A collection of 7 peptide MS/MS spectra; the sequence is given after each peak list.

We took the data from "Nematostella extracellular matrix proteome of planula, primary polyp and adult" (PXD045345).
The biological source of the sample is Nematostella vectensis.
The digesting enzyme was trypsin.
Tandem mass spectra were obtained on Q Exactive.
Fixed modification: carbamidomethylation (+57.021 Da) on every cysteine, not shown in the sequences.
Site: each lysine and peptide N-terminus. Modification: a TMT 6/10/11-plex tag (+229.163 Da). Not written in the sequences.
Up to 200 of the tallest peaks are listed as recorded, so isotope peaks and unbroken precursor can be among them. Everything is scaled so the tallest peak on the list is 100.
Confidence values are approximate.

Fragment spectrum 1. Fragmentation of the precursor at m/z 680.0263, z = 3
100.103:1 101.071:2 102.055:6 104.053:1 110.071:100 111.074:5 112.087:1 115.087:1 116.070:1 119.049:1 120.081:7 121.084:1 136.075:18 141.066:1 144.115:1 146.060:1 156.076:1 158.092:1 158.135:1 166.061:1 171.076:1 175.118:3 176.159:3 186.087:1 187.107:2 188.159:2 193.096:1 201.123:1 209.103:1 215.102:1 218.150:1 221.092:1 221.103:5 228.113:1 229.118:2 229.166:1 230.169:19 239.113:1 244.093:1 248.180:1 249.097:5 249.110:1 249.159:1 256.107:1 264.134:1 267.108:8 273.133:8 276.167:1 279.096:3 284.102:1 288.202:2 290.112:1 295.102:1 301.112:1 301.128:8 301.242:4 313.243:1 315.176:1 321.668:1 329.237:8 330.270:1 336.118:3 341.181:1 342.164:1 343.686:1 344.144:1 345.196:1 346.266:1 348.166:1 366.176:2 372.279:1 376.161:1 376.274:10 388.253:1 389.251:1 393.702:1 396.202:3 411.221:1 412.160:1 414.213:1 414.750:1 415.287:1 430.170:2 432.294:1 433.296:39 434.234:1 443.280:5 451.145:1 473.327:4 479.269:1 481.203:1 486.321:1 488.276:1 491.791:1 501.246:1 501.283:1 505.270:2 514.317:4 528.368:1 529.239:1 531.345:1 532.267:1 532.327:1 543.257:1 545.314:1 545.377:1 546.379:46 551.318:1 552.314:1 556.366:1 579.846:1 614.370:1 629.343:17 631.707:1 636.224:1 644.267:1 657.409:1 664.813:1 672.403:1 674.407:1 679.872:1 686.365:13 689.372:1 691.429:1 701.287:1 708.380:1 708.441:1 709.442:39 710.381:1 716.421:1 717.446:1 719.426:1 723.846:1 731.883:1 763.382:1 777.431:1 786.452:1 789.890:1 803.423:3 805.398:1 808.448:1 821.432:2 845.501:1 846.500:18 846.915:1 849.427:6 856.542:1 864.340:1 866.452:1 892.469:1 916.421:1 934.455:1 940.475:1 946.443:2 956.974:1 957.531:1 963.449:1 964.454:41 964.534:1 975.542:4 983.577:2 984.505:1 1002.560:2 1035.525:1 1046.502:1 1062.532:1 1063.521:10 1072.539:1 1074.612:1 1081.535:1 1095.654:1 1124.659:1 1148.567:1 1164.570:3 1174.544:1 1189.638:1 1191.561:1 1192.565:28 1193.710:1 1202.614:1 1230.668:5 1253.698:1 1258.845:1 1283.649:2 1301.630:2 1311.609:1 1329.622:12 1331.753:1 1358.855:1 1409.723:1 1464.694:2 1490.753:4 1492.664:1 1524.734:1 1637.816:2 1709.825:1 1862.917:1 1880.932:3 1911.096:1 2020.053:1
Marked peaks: 376.274 y1 +K | 433.296 y2 +G | 546.379 y3 +L | 709.442 y4 +Y | 846.500 y5 +H | 975.542 y6 +E | 488.276 y6 2+ | 1074.612 y7 +V | 1189.638 y8 +D | 1409.723 y10 +GY | 1709.825 y13 +NAD | 329.237 b1 +V | 443.280 b2 +N | 514.317 b3 +A | 629.343 b4 +D | 686.365 b5 +G | 849.427 b6 +Y | 964.454 b7 +D | 1063.521 b8 +V | 1192.565 b9 +E | 1329.622 b10 +H | 528.368 y3-H2O | 691.429 y4-H2O | 957.531 y6-H2O | 479.269 y6-H2O 2+ | 789.890 y12-NH3 2+ | 946.443 b7-H2O | 1046.502 b8-NH3 | 1174.544 b9-H2O | 1311.609 b10-H2O | 301.242 a1 | 415.287 a2 | 486.321 a3 | 821.432 a6 | 1035.525 a8 | 1164.570 a9 | 1301.630 a10 | 158.092 int NA-CO | 186.087 int NA | 187.107 int DV-CO | 193.096 int GY-CO | 201.123 int VE-CO | 215.102 int DV | 221.092 int GY | 229.118 int VE | 239.113 int EH-CO | 244.093 int ADG | 249.097 int EH-H2O | 267.108 int EH | 273.133 int HY-CO | 279.096 int YD | 301.112 int NAD | 301.128 int HY | 336.118 int DGY | 344.144 int DVE | 348.166 int VEH-H2O | 366.176 int VEH | 412.160 int EHY-H2O | 414.213 int HYL | 430.170 int EHY | 451.145 int DGYD | 481.203 int DVEH | 529.239 int VEHY | 543.257 int EHYL | 102.055 Imm-E | 110.071 Imm-H | 136.075 Imm-Y | 230.169 intact tag | 111.074 Imm-H isotope
Suggested sequence: VNADGYDVEHYLGK
Chance of being right: 99%
Organism: Nematostella vectensis; Order not fixed by the main ion series: none

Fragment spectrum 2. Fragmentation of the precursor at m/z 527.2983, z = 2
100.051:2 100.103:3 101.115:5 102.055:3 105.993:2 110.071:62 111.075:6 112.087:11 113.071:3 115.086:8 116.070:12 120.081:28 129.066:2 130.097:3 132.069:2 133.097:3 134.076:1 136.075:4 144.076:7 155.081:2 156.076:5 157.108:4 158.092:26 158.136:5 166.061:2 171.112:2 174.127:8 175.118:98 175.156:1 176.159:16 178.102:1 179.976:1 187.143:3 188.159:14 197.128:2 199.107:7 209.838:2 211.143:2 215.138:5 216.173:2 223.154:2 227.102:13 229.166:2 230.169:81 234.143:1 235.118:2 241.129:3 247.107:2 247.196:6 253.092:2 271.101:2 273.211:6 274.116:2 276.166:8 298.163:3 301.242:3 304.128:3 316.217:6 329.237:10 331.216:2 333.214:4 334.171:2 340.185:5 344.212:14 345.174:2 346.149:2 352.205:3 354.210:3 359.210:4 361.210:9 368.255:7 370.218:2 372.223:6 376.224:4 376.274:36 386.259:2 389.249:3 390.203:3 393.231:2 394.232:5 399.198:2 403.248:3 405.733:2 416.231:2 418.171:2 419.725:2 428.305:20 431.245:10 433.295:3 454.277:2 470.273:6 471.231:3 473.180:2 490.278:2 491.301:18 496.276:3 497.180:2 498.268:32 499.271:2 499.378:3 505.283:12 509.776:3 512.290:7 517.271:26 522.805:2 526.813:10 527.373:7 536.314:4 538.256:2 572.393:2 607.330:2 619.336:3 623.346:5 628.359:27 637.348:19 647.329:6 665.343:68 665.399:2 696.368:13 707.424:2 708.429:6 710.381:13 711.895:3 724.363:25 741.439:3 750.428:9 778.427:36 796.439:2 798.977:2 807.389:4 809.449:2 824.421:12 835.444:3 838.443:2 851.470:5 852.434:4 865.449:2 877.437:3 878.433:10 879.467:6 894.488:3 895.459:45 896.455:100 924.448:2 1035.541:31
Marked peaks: 175.118 y1 +R | 276.166 y2 +T | 389.249 y3 +L | 536.314 y4 +F | 623.346 y5 +S | 710.381 y6 +S | 344.212 b1 +N | 431.245 b2 +S | 665.343 b4 +SF | 778.427 b5 +L | 879.467 b6 +T | 157.108 y1-H2O | 158.092 y1-NH3 | 372.223 y3-NH3 | 647.329 b4-H2O | 316.217 a1 | 403.248 a2 | 490.278 a3 | 637.348 a4 | 750.428 a5 | 112.087 Imm-R-NH3 | 120.081 Imm-F | 230.169 intact tag
Suggested sequence: NSSFLTR
Chance of being right: 99%
Order not fixed by the main ion series: none

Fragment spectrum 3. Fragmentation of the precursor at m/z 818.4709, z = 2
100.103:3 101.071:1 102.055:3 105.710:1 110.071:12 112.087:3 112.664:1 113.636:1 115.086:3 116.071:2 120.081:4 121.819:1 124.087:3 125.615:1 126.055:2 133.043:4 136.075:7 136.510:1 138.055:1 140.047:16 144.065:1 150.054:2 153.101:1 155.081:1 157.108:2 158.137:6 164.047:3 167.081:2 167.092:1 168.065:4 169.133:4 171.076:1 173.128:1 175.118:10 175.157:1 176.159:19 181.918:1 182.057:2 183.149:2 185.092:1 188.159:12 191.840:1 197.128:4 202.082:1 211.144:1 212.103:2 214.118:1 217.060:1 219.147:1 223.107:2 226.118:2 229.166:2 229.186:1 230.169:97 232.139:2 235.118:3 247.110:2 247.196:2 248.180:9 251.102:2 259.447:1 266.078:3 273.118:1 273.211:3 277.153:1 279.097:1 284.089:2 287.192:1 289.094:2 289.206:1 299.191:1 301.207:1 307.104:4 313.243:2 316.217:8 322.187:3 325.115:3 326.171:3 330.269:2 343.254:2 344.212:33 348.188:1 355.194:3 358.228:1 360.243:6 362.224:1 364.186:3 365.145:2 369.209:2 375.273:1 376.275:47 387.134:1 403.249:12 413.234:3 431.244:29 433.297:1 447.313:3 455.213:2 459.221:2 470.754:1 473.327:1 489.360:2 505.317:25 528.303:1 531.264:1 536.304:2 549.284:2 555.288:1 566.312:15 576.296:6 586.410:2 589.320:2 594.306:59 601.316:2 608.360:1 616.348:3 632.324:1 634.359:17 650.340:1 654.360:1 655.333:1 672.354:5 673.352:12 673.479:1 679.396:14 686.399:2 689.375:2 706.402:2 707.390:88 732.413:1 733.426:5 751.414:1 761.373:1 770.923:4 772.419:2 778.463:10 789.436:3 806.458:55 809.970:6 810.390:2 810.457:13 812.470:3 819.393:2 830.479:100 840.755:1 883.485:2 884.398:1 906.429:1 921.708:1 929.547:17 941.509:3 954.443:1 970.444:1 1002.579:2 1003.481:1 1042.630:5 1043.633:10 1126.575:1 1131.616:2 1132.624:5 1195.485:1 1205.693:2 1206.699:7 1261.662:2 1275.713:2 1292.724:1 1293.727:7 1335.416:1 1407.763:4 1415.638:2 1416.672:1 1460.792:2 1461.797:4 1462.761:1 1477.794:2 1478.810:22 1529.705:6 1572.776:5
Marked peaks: 376.275 y1 +K | 505.317 y2 +E | 634.359 y3 +E | 733.426 y4 +V | 830.479 y5 +P | 929.547 y6 +V | 1042.630 y7 +L | 1205.693 y8 +Y | 1292.724 y9 +S | 344.212 b1 +N | 431.244 b2 +S | 594.306 b3 +Y | 707.390 b4 +L | 806.458 b5 +V | 1002.579 b7 +PV | 1131.616 b8 +E | 616.348 y3-H2O | 812.470 y5-H2O | 413.234 b2-H2O | 576.296 b3-H2O | 689.375 b4-H2O | 789.436 b5-NH3 | 316.217 a1 | 403.249 a2 | 566.312 a3 | 679.396 a4 | 778.463 a5 | 169.133 int VP-CO | 197.128 int VP | 223.107 int SY-CO | 251.102 int SY | 277.153 int YL | 326.171 int PVE | 364.186 int SYL | 455.213 int PVEE | 102.055 Imm-E | 136.075 Imm-Y | 230.169 intact tag
Suggested sequence: NSYLVPVEEK
Chance of being right: 99%
Organism: Nematostella vectensis; Order not fixed by the main ion series: none

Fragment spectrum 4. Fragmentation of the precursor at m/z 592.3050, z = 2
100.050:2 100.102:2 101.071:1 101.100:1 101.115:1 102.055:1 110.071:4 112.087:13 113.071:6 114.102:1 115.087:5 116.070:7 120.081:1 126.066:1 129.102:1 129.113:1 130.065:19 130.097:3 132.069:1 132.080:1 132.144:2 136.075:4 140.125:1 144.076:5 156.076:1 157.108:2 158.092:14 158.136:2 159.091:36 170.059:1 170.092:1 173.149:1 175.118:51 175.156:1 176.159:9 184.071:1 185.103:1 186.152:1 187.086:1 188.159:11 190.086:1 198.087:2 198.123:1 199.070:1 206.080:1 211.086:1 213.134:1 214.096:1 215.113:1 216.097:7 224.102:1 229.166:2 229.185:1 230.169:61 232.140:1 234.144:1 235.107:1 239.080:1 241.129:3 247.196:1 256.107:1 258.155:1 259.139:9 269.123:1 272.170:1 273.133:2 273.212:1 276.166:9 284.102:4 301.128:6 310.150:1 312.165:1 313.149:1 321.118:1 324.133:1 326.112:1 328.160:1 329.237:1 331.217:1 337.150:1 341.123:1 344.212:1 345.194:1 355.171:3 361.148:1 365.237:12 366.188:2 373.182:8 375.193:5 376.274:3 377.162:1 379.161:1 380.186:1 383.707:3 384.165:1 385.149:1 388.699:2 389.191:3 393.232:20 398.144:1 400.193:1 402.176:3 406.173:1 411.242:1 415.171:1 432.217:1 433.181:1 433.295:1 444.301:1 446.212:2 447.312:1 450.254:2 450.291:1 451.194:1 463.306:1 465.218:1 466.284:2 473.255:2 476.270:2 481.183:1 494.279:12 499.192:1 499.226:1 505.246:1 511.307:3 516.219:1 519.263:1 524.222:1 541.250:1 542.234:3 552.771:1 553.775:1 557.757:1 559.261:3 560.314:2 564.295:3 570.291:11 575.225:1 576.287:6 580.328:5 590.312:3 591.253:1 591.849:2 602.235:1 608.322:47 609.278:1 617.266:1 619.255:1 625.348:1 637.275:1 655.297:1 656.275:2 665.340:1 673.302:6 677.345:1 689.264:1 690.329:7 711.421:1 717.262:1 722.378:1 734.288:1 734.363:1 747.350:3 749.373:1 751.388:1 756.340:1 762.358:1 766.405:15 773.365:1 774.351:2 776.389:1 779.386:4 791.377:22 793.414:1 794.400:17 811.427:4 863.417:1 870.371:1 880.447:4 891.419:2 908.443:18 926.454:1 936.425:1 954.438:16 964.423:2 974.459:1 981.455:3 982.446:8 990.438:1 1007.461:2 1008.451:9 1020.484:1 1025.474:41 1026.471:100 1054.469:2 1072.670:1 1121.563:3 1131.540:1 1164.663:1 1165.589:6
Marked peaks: 175.118 y1 +R | 276.166 y2 +T | 576.287 y4 +WN | 690.329 y5 +N | 791.377 y6 +T | 393.232 b1 +Y | 494.279 b2 +T | 608.322 b3 +N | 794.400 b4 +W | 908.443 b5 +N | 157.108 y1-H2O | 158.092 y1-NH3 | 258.155 y2-H2O | 259.139 y2-NH3 | 373.182 y3-NH3 | 559.261 y4-NH3 | 673.302 y5-NH3 | 773.365 y6-H2O | 774.351 y6-NH3 | 476.270 b2-H2O | 590.312 b3-H2O | 776.389 b4-H2O | 891.419 b5-NH3 | 365.237 a1 | 466.284 a2 | 580.328 a3 | 766.405 a4 | 880.447 a5 | 198.087 int TN-H2O | 216.097 int TN | 273.133 int NW-CO | 301.128 int NW | 384.165 int TNW-H2O | 402.176 int TNW | 415.171 int NWN | 516.219 int TNWN | 112.087 Imm-R-NH3 | 129.113 Imm-R | 136.075 Imm-Y | 159.091 Imm-W | 230.169 intact tag
Suggested sequence: YTNWNTR
Chance of being right: 99%
Organism: Nematostella vectensis; Order not fixed by the main ion series: none

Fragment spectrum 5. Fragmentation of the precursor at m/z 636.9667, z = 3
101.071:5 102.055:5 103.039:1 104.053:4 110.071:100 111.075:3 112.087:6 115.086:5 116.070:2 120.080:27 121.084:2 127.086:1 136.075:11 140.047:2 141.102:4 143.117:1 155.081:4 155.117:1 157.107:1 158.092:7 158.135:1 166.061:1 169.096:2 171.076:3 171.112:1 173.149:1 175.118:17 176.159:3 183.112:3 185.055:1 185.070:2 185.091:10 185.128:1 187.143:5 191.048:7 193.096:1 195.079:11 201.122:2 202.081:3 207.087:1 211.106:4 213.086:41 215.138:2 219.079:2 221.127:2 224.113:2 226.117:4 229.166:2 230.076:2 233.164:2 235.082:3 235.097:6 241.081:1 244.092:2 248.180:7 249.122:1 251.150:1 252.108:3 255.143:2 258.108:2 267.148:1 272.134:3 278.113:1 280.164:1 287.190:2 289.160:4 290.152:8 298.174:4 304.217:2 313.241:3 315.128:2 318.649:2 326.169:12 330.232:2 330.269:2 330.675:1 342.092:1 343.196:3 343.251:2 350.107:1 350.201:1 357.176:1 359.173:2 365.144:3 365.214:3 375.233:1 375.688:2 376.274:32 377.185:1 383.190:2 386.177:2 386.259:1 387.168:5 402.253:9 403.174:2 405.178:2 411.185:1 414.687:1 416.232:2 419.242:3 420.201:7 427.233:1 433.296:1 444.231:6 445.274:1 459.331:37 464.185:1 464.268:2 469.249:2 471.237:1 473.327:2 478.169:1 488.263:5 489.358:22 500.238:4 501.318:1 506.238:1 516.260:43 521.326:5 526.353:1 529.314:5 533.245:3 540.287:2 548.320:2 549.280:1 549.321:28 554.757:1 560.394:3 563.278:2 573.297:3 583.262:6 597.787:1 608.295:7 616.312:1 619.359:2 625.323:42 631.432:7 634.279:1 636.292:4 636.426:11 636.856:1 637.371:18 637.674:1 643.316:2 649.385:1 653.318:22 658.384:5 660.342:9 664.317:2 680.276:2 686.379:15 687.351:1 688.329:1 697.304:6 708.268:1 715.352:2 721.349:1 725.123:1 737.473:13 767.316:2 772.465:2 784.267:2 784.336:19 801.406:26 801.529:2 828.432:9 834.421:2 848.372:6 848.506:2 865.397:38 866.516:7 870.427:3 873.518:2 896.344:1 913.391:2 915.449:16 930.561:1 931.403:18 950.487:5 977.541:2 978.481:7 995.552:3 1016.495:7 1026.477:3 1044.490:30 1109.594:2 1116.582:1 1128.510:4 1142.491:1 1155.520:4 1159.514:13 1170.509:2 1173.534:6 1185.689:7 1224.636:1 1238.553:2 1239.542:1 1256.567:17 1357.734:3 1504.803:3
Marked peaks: 175.118 y1 +R | 289.160 y3 +GG | 420.201 y4 +M | 583.262 y5 +Y | 697.304 y6 +N | 784.336 y7 +S | 931.403 y8 +F | 1044.490 y9 +L | 1159.514 y10 +D | 1256.567 y11 +P | 287.190 b1 +G | 516.260 b3 +DN | 653.318 b4 +H | 375.688 b5 2+ +P | 865.397 b6 +D | 978.481 b7 +L | 563.278 b8 2+ +F | 157.107 y1-H2O | 158.092 y1-NH3 | 272.134 y3-NH3 | 403.174 y4-NH3 | 680.276 y6-NH3 | 767.316 y7-NH3 | 913.391 y8-H2O | 1026.477 y9-H2O | 1142.491 y10-NH3 | 1238.553 y11-H2O | 318.649 b4-NH3 2+ | 848.372 b6-NH3 | 597.787 b9-H2O 2+ | 488.263 a3 | 625.323 a4 | 950.487 a7 | 185.091 int PD-CO | 202.081 int SN | 213.086 int PD | 224.113 int NH-CO | 230.076 int DN | 252.108 int NH | 278.113 int NY | 326.169 int PDL | 365.144 int SNY | 464.185 int DNHP | 104.053 Imm-M | 110.071 Imm-H | 112.087 Imm-R-NH3 | 120.080 Imm-F | 136.075 Imm-Y | 111.075 Imm-H isotope | 121.084 Imm-F isotope
Suggested sequence: GDNHPDLFSNYMGGR
Chance of being right: 99%
Organism: Nematostella vectensis; Order not fixed by the main ion series: D2-N3

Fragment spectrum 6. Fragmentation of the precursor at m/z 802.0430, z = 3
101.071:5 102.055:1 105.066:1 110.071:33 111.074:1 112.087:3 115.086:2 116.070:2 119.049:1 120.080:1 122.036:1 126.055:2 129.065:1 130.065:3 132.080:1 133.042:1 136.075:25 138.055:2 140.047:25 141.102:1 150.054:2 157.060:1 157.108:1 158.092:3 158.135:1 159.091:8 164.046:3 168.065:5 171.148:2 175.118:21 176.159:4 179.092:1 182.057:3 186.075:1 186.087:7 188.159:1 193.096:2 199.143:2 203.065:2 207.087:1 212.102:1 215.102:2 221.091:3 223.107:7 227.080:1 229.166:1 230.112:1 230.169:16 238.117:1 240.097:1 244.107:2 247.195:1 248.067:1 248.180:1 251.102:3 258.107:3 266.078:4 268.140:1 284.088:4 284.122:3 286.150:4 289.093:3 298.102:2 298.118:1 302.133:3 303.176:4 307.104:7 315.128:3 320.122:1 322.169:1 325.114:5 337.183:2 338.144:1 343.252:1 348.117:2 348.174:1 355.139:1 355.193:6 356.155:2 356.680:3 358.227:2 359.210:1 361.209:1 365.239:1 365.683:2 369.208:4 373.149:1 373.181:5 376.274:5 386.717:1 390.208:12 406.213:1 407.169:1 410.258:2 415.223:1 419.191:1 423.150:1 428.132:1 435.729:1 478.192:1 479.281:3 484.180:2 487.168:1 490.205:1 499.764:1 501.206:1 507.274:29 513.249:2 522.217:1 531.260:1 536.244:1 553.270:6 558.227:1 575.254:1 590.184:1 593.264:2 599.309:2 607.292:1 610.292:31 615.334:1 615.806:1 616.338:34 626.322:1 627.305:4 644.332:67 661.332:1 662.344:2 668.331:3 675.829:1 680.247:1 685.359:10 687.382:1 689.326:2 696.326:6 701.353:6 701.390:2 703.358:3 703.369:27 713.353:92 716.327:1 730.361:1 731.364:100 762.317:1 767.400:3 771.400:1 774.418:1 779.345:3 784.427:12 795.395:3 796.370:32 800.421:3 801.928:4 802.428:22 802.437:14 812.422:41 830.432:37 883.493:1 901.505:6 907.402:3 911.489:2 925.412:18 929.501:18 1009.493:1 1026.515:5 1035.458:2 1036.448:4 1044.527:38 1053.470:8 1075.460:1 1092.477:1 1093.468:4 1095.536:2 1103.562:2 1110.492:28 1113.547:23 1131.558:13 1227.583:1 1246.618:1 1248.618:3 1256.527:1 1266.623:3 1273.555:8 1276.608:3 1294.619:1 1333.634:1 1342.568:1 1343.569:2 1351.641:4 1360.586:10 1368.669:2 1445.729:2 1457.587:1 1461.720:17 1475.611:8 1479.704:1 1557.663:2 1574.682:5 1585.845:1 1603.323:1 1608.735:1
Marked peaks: 175.118 y1 +R | 303.176 y2 +Q | 390.208 y3 +S | 553.270 y4 +Y | 610.292 y5 +G | 796.370 y6 +W | 925.412 y7 +E | 1053.470 y8 +Q | 1110.492 y9 +G | 1273.555 y10 +Y | 1360.586 y11 +S | 1475.611 y12 +D | 1574.682 y13 +V | 507.274 b2 +YN | 644.332 b3 +H | 731.364 b4 +S | 830.432 b5 +V | 929.501 b6 +V | 1044.527 b7 +D | 1131.558 b8 +S | 1294.619 b9 +Y | 1351.641 b10 +G | 1479.704 b11 +Q | 1608.735 b12 +E | 157.108 y1-H2O | 158.092 y1-NH3 | 286.150 y2-NH3 | 373.181 y3-NH3 | 536.244 y4-NH3 | 593.264 y5-NH3 | 779.345 y6-NH3 | 907.402 y7-H2O | 1035.458 y8-H2O | 1036.448 y8-NH3 | 1092.477 y9-H2O | 1093.468 y9-NH3 | 1256.527 y10-NH3 | 1342.568 y11-H2O | 1343.569 y11-NH3 | 1557.663 y13-NH3 | 626.322 b3-H2O | 627.305 b3-NH3 | 713.353 b4-H2O | 812.422 b5-H2O | 911.489 b6-H2O | 1026.515 b7-H2O | 1113.547 b8-H2O | 1276.608 b9-H2O | 1333.634 b10-H2O | 365.239 a1 | 479.281 a2 | 616.338 a3 | 703.369 a4 | 802.437 a5 | 901.505 a6 | 1103.562 a8 | 1266.623 a9 | 171.148 int VV-CO | 186.087 int GQ | 193.096 int YG-CO | 199.143 int VV | 203.065 int DS | 215.102 int VD | 221.091 int YG | 223.107 int SY-CO | 230.112 int QE-CO | 240.097 int QE-H2O | 244.107 int WG | 251.102 int SY | 258.107 int QE | 284.122 int VDS-H2O | 302.133 int VDS | 315.128 int GQE | 355.139 int EWG-H2O | 373.149 int EWG | 407.169 int WGY | 423.150 int DSYG | 478.192 int YGQE | 501.206 int GQEW | 101.071 Imm-Q | 102.055 Imm-E | 110.071 Imm-H | 112.087 Imm-R-NH3 | 136.075 Imm-Y | 159.091 Imm-W | 230.169 intact tag | 111.074 Imm-H isotope
Suggested sequence: YNHSVVDSYGQEWGYSQR
Chance of being right: 99%
Organism: Nematostella vectensis; Order not fixed by the main ion series: Y1-N2

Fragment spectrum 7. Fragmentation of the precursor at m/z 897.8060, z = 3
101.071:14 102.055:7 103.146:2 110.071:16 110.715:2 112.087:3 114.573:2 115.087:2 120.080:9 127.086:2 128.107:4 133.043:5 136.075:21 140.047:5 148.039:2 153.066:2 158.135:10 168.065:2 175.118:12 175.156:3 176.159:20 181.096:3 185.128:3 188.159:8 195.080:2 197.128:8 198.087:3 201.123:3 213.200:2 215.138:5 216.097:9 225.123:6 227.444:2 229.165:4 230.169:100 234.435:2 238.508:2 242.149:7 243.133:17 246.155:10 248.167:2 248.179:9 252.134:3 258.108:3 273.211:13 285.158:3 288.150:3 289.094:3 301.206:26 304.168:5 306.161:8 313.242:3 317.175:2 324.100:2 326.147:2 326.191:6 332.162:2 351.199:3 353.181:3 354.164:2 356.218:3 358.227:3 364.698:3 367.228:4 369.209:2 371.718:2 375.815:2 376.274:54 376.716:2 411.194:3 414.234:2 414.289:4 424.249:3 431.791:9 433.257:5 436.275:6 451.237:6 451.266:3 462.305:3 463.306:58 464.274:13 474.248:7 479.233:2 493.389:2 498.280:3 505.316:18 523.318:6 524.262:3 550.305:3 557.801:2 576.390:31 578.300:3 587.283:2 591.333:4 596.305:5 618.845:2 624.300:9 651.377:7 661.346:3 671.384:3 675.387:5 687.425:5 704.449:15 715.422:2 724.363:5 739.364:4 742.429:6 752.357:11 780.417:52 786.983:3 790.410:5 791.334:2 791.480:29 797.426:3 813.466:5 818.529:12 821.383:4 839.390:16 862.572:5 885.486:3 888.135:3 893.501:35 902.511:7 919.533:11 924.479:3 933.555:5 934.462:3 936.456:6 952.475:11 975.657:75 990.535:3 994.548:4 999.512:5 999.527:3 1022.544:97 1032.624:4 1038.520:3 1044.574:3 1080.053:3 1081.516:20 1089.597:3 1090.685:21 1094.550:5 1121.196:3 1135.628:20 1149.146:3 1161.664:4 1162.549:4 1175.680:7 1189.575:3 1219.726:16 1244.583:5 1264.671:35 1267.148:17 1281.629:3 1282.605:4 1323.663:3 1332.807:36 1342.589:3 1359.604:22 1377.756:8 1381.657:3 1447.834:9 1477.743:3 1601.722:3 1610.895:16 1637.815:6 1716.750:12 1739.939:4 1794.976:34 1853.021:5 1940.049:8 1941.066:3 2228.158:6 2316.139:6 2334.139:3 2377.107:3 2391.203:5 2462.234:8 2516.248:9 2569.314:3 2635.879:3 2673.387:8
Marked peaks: 376.274 y1 +K | 505.316 y2 +E | 862.572 y3 +K | 431.791 y3 2+ | 975.657 y4 +L | 1090.685 y5 +D | 1219.726 y6 +E | 1332.807 y7 +I | 1447.834 y8 +D | 1610.895 y9 +Y | 1739.939 y10 +E | 1853.021 y11 +L | 1940.049 y12 +S | 2228.158 y14 +CQ | 2391.203 y15 +Y | 301.206 b1 +A | 464.274 b2 +Y | 624.300 b3 +C | 752.357 b4 +Q | 839.390 b5 +S | 952.475 b6 +L | 1081.516 b7 +E | 1244.583 b8 +Y | 1359.604 b9 +D | 1601.722 b11 +IE | 1716.750 b12 +D | 2316.139 b15 +LKE | 715.422 y8-H2O 2+ | 821.383 b5-H2O | 934.462 b6-H2O | 1342.589 b9-NH3 | 273.211 a1 | 436.275 a2 | 596.305 a3 | 724.363 a4 | 924.479 a6 | 101.071 Imm-Q | 102.055 Imm-E | 133.043 Imm-C(cam) | 136.075 Imm-Y | 230.169 intact tag | 1941.066 y12 isotope
Suggested sequence: AYCQSLEYDIEDLKEK
Chance of being right: 99%
Organism: Nematostella vectensis; Order not fixed by the main ion series: none